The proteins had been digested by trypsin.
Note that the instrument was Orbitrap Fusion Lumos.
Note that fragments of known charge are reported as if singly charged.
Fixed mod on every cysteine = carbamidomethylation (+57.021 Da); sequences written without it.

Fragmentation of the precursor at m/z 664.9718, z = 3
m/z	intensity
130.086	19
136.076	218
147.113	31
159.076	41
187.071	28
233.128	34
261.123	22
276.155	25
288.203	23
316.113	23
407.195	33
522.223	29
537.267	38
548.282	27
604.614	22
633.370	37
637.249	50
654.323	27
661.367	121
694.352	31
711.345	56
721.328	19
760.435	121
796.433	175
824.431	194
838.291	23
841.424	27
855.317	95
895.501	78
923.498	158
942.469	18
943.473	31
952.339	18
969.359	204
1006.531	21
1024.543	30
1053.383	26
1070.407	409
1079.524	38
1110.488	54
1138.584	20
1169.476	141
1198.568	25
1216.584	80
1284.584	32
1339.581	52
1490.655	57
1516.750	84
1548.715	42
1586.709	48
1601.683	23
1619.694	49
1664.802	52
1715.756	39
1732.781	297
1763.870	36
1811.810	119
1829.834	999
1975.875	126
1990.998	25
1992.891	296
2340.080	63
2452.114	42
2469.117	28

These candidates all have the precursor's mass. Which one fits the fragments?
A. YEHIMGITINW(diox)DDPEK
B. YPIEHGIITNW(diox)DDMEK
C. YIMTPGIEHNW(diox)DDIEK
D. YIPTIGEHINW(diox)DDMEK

B fits best. A count of matched b and y ions gives 3 for A, 17 for B, 3 for C and 12 for D.

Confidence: very likely, 90%
Identified fragments: 130.086 = y1-NH3+, 136.076 = Y immonium, 147.113 = y1+, 233.128 = a2+, 261.123 = b2+, 276.155 = y2+, 407.195 = y3+, 522.223 = y4+, 637.249 = y5+, 838.291 = y6-NH3+, 855.317 = y6+, 895.501 = a8+, 923.498 = b8+, 952.339 = y7-NH3+, 969.359 = y7+, 1006.531 = b9-H2O+, 1024.543 = b9+, 1053.383 = y8-NH3+, 1070.407 = y8+, 1138.584 = b10+, 1490.655 = y12+, 1586.709 = b13+, 1601.683 = y13-H2O+, 1619.694 = y13+, 1715.756 = y14-NH3+, 1732.781 = y14+, 1811.810 = y15-H2O+, 1829.834 = y15+, 1992.891 = parent+